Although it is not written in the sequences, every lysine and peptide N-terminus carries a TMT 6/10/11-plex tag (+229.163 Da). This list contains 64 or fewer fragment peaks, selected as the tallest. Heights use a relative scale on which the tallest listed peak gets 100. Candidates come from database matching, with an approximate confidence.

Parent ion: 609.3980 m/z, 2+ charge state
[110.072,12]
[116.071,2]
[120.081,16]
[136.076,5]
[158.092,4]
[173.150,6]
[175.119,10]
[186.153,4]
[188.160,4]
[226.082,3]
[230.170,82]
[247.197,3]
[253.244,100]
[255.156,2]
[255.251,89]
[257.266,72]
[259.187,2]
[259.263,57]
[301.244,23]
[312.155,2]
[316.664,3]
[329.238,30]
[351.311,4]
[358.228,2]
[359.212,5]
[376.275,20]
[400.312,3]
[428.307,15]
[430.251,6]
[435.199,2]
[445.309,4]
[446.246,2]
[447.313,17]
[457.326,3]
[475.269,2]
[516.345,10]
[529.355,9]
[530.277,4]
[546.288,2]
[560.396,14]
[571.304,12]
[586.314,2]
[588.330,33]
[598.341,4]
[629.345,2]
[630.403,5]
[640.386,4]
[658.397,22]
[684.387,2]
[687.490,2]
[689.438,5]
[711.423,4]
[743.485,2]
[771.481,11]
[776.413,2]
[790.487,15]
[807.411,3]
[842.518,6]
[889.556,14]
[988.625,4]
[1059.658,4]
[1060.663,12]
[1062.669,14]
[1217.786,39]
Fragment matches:
ion	m/z
y1+ +K	376.275
y2+ +A	447.313
y3+ +L	560.396
y4+ +E	689.438
y5+ +T	790.487
y6+ +V	889.556
b1+ +V	329.238
b2+ +V	428.307
b3+ +T	529.355
b4+ +E	658.397
b5+ +L	771.481
b6+ +A	842.518
b4-H2O+	640.386
a1+	301.244
a2+	400.312
a4+	630.403
a5+	743.485
p+	1217.786
intact tag	230.170
Match: VVTELAK
Posterior probability: 0.99
Close rivals: none
PTMs: only the fixed ones
Calculated mass: 1216.7797 Da
Mass error: +1.5 ppm
Explained intensity: 38%
Cleavages seen: 6 of 6
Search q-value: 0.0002
Neutral mass: 1216.781 Da

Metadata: This sample is of Lathyrus oleraceus subsp. oleraceus origin. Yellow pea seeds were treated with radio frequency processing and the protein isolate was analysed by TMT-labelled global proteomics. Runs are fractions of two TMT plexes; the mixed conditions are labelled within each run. Protein isolate from pea seeds, TMT labelling, fractionation into 8 fractions per plex, LC-MS/MS on Q Exactive. Experimental condition: material: seed protein isolate. Proteolysis was carried out with trypsin. What were the spectra measured on? Q Exactive.